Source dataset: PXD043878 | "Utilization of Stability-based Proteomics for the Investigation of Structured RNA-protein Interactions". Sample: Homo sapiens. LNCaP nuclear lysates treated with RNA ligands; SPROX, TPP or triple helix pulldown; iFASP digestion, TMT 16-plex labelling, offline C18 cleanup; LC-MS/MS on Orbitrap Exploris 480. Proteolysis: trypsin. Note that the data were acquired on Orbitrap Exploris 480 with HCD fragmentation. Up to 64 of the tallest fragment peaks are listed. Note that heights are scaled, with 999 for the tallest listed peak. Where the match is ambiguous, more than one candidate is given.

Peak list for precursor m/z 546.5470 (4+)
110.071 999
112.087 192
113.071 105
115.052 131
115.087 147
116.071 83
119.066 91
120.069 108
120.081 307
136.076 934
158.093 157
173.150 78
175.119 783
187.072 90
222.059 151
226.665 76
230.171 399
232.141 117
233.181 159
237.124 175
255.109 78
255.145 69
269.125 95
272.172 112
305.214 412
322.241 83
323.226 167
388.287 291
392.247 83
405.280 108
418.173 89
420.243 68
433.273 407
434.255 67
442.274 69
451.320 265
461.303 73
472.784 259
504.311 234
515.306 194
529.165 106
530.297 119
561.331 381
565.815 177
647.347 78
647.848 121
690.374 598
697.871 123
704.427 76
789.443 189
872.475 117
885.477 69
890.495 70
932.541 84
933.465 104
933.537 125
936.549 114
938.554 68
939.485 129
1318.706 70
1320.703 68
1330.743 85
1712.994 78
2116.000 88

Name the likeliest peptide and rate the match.
[TMTpro]-QAGEVTYADAHK[TMTpro]ER
Confidence in the match: firm

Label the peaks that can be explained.
immonium H = 110.071, immonium R-NH3 = 112.087, immonium Y = 136.076, y1-NH3 = 158.093, y1 = 175.119, int GE = 187.072, cleaved tag = 305.214, a1 = 405.280, b1 = 433.273, y5^2+ = 472.784, b2 = 504.311, y6^2+ = 530.297, b3 = 561.331, y7^2+ = 565.815, y8^2+ = 647.347, y8^2+ 13C = 647.848, b4 = 690.374, y9^2+ = 697.871, b5 = 789.443, b6-H2O = 872.475, b6 = 890.495

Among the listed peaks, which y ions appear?
y1, y5, y6, y7, y8 and y9.

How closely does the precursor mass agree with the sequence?
-1.8 ppm, based on a calculated m/z of 546.5480.

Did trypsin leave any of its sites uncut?
1: after K12.

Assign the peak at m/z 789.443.
m/z 789.443 represents b5, namely the first 5 residues (QAGEV), charge 1+.